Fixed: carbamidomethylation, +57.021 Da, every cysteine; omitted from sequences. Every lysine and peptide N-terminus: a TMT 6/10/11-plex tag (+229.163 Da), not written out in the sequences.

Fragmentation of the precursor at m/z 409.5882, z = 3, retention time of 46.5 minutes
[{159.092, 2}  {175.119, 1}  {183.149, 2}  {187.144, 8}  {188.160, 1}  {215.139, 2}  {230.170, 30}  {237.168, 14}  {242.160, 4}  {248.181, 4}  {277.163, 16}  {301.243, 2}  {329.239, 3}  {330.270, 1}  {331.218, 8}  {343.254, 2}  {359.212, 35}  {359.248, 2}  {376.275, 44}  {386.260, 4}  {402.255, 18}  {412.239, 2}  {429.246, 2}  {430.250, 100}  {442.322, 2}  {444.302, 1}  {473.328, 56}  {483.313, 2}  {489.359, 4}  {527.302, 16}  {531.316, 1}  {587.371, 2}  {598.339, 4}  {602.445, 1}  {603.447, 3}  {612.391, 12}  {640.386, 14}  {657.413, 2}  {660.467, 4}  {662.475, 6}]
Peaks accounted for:
m/z 376.275: y1 +K
m/z 473.328: y2 +P
m/z 237.168: y2++
m/z 587.371: y3 +N
m/z 359.212: b1 +E
m/z 430.250: b2 +A
m/z 527.302: b3 +P
m/z 640.386: b4 +L
m/z 359.248: y1-NH3
m/z 412.239: b2-H2O
m/z 331.218: a1
m/z 402.255: a2
m/z 612.391: a4
m/z 230.170: intact tag
Best candidate: EAPLNPK
How sure: almost certain, 99%
Mods: only the fixed ones
Chemical formula: C50[13C]8H97N11[15N]2O15
Theoretical neutral mass: 1225.7436 Da
Cleavages seen: 6 of 6
Order not fixed by the main ion series: none

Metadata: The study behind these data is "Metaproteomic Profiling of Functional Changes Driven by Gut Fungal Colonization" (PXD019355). The origin of the sample is Mus musculus. Jejunal tissue lysed by bead-beating, trypsin digested, TMT 6-plex labelled, C18 nanoLC 120 min gradient, Orbitrap Fusion Lumos with MS2 and MS3 (SPS) acquisition. Recorded for this sample: material: jejunal tissue. The proteins had been digested by trypsin. The instrument in this experiment was Orbitrap Fusion Lumos; ions were fragmented by HCD.